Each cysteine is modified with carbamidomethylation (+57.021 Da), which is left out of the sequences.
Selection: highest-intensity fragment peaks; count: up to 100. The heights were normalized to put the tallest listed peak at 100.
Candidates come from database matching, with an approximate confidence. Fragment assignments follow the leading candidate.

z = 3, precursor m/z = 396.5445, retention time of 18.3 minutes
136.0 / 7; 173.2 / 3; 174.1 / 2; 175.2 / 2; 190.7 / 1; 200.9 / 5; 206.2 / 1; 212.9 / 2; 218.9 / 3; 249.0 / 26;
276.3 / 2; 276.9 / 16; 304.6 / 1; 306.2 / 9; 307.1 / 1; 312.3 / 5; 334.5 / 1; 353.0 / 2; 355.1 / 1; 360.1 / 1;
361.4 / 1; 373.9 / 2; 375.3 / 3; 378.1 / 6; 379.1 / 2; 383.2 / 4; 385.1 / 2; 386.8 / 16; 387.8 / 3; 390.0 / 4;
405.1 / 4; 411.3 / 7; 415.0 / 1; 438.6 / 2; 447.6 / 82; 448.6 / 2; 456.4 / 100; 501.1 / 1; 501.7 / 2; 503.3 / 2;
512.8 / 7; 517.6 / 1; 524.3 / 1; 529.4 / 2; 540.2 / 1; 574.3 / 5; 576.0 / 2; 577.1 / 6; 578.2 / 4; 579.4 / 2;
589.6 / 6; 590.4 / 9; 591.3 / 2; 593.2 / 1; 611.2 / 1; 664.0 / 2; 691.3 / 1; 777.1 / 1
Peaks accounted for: 175.2 is y1, 312.3 is y2, 411.3 is y3, 306.2 is y5 2+, 456.4 is y8 2+, 512.8 is y9 2+, 276.9 is b2, 405.1 is b3, 577.1 is b5, 249.0 is a2, 447.6 is y8-H2O 2+ or y8-NH3 2+
Matches: {"YIQGDSLVHR": "high"}
Bond coverage: 7 of 9; Order not shown by the fragments: G4-D5, S6-L7

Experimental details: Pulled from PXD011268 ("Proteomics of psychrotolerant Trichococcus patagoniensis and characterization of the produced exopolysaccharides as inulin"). Source species: Trichococcus patagoniensis. Recorded for this sample: strain: DSM 18806T; material: cells; treatment: growth at 30 °C; extract: French press lysate, in-gel tryptic digest; fraction: gel slice d. Proteolysis was carried out with trypsin. Instrument: LTQ Orbitrap; fragmentation: CID. Fragment tolerance: 0.5 m/z.